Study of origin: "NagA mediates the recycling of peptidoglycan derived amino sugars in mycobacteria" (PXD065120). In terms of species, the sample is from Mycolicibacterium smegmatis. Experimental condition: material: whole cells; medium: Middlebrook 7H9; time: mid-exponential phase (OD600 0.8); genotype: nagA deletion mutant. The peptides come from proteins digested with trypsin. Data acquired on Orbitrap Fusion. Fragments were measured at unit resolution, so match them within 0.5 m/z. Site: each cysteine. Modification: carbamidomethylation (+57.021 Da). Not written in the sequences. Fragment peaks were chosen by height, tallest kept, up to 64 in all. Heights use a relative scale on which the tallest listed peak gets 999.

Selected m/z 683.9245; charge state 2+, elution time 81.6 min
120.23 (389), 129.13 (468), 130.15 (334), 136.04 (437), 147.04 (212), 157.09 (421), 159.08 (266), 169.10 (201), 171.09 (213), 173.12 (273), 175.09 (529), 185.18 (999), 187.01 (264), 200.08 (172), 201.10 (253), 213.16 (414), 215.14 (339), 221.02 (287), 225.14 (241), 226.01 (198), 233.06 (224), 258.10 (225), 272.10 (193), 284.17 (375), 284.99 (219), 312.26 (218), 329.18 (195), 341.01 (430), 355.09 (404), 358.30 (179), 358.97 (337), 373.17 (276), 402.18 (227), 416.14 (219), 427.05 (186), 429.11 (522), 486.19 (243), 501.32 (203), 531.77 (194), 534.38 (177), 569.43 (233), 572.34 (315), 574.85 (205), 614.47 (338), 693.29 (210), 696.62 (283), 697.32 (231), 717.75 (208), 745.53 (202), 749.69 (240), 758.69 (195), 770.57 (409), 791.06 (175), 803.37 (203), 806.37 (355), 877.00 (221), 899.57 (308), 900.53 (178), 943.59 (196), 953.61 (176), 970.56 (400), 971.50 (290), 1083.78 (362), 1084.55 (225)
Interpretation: ALVIAEGVLVVQR, near certain
Molecular formula: C62H111N17O17
Calculated monoisotopic mass: 1365.8344 Da
Annotation:
ion	m/z
a2 or y1-H2O	157.09
y1	175.09
b2	185.18
b3	284.17
y3	402.18
y4	501.32
a6	569.43
y5	614.47
y7	770.57
y8	899.57
y8 isotope	900.53
y9-NH3	953.61
y9	970.56
y9 isotope	971.50
y10	1083.78